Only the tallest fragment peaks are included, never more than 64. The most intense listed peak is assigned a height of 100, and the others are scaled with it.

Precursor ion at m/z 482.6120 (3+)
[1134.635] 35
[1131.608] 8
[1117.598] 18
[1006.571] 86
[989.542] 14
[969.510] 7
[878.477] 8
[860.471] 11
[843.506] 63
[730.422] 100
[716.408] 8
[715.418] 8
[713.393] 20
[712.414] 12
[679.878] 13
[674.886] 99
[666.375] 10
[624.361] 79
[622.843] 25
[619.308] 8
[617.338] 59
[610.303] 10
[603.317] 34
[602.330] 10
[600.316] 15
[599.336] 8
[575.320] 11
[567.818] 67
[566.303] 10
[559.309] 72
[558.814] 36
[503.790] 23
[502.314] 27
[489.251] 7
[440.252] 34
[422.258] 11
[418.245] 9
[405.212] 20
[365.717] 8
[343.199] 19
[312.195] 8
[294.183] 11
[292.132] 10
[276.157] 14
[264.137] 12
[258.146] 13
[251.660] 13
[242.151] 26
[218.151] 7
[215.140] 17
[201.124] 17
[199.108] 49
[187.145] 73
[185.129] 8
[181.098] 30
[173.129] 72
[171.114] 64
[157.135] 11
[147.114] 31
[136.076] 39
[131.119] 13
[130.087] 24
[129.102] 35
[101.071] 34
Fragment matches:
ion	m/z
y1	147.114
y2	276.157
y6	730.422
y6²⁺	365.717
y7	843.506
y7²⁺	422.258
y8	1006.571
y8²⁺	503.790
y9	1117.598
y9²⁺	559.309
b4	440.252
b5	603.317
b6	716.408
y1-H2O	129.102
y1-NH3	130.087
y2-H2O	258.146
y6-H2O	712.414
y6-NH3	713.393
y8-NH3	989.542
b3-NH3	312.195
a5	575.320
Q immonium	101.071
Y immonium	136.076
Interpretation: KISE[Dehydrated]YLGQLREK (confidence 35%)

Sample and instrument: Species: Desulfofundulus sp. TPOSR. The sample was digested using trypsin. Acquisition: HCD on Orbitrap Exploris 480.